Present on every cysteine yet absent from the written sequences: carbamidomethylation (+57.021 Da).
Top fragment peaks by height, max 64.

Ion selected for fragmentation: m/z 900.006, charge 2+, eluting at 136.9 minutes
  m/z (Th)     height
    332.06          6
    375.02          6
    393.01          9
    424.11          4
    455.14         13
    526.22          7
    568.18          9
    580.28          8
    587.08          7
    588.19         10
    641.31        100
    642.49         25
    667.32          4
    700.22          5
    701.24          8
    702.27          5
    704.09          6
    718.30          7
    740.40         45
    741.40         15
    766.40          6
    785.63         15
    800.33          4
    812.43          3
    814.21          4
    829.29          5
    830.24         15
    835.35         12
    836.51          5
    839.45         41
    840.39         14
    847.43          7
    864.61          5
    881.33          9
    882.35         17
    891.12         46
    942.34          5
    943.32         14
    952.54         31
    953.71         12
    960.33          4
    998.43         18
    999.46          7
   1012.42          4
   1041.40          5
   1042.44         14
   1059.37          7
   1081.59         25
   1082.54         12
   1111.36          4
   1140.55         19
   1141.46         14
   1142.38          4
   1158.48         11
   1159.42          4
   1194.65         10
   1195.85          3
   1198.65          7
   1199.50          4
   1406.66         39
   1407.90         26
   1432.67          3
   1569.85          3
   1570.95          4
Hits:
  QTYPDLEIVVPLVNAK: 99%
Modified residues: none | Intensity explained: 75% | Bond coverage: 9 of 15 | Species: Escherichia coli | Precursor neutral mass: 1797.997 Da | Order not fixed by the main ion series: Q1-T2, P4-D5, P11-V13, N14-K16
Peak assignments:
641.31,y6
891.12,parent-18^2+
740.40,y7
839.45,y8
1406.66,y13
952.54,y9
1081.59,y10
642.49,y6 13C
1140.55,b10-18
830.24,b7-17
785.63,y14^2+
741.40,y7 13C
943.32,b8-17
1042.44,b9-17
840.39,y8 13C
953.71,y9 13C
1082.54,y10 13C
1158.48,b10
1194.65,y11
588.19,b5-17
393.01,b3
701.24,b6-17
847.43,b7
1059.37,b9
718.30,b6
526.22,y5-18
587.08,b5-18
332.06,y3
375.02,b3-18
942.34,b8-18
1041.40,b9-18
700.22,b6-18
702.27,b6-17 13C
829.29,b7-18
1159.42,b10 13C
960.33,b8
1570.95,y14 13C
1569.85,y14

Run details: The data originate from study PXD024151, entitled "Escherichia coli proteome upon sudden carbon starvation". Organism(s): Escherichia coli. Experimental condition: material: cells. Proteolysis: trypsin. Instrument: LTQ Orbitrap Elite, CID. Expect fragment mass errors of up to 0.5 m/z.